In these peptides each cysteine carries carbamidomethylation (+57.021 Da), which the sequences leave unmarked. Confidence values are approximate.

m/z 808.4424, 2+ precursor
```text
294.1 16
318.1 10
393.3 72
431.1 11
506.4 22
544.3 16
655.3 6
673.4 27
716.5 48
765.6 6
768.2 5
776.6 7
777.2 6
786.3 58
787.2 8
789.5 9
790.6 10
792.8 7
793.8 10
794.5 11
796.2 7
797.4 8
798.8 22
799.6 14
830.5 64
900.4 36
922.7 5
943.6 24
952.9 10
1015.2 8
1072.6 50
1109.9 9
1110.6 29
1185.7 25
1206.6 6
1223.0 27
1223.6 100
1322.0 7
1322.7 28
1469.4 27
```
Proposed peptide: DMALLEINPLIVM(+15.99)K - 99%
Modified residues: oxidation on M13
Chemical formula: C72H126N16O21S2
Calculated monoisotopic mass: 1614.8725 Da
Share of listed intensity explained: 75%
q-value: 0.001
Source protein: Succinate--CoA ligase [ADP-forming] subunit beta (sucC, Q1MAW1)
Residues: 202-215
Species: Rhizobium johnstonii
Precursor neutral mass: 1614.870 Da
Assignments:
1223.6	b11
393.3	y3
830.5	y7
786.3	b7
1072.6	y9
716.5	y6
900.4	b8
1110.6	b10
1322.7	b12
673.4	b6
1185.7	y10
943.6	y8
506.4	y4
544.3	b5
294.1	y2
431.1	b4
318.1	b3
787.2	b7 isotope
1206.6	b11-17
655.3	b6-18

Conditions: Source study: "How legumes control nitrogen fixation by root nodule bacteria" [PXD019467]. Origin (species): Rhizobium johnstonii 3841. Sample details: strain: 3841; material: bacterial cells (nodule bacteroids mixed with free-living cells); mix: unlabelled pea nodule bacteroids vs 15N-labelled free-living cells (AMS with succinate). Protein digestion was performed with trypsin. Instrument: LTQ Orbitrap (fragmentation by CID). The fragment scans are low resolution (about ±0.5 m/z).